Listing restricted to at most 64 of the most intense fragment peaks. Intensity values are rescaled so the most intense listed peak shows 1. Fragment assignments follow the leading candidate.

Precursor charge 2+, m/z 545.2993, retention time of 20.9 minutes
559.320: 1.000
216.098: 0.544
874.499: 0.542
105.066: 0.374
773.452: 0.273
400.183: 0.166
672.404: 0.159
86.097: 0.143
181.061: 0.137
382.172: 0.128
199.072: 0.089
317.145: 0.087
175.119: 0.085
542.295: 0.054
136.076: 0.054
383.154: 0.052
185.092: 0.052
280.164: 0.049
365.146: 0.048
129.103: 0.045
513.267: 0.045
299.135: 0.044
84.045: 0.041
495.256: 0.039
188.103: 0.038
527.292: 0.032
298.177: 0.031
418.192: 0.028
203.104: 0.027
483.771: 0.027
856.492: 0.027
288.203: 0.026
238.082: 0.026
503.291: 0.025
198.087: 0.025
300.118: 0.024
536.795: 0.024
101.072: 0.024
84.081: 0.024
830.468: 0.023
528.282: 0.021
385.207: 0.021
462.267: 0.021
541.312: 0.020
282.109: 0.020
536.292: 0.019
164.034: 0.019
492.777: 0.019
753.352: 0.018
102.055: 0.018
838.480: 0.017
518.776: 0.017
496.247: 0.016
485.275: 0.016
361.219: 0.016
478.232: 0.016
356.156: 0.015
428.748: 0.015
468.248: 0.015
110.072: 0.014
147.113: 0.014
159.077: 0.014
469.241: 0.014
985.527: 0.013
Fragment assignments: 175.119 y1, 361.219 y3, 462.267 y4, 559.320 y5, 280.164 y5++, 672.404 y6, 773.452 y7, 874.499 y8, 216.098 b2, 317.145 b3, 418.192 b4, 541.312 y5-H2O, 542.295 y5-NH3, 856.492 y8-H2O, 428.748 y8-H2O++, 985.527 y9-NH3, 492.777 y9-H2O++, 198.087 b2-H2O, 199.072 b2-NH3, 299.135 b3-H2O, 300.118 b3-NH3, 400.183 b4-H2O, 513.267 b5-H2O, 188.103 a2, 536.292 parent-H2O++, 185.092 internal TT-H2O, 203.104 internal TT, 385.207 internal PTSV, 84.045 immonium Q-NH3, 86.097 immonium L/I, 101.072 immonium Q, 536.795 parent-H2O++ M+1
Likeliest peptide: SQTTIPTSVR
Confidence: 99%
Alternative assignments: none close
Formula: C45H80N14O17
Theoretical neutral mass: 1088.5826 Da
Precursor mass error: +1.3 ppm
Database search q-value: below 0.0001
Source protein: Type II toxin-antitoxin system PrlF family antitoxin (GPY51_09650, A0A6L9JML2)
Protein positions: 21-30
Protein's organism: Photorhabdus laumondii
Measured neutral mass: 1088.584 Da
Stretches of unproven order: S1-Q2, S8-V9

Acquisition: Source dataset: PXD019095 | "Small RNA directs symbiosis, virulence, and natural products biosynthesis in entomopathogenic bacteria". Sample source (organism): Photorhabdus laumondii. The protein sample was treated with trypsin for digestion. The instrument was Q Exactive.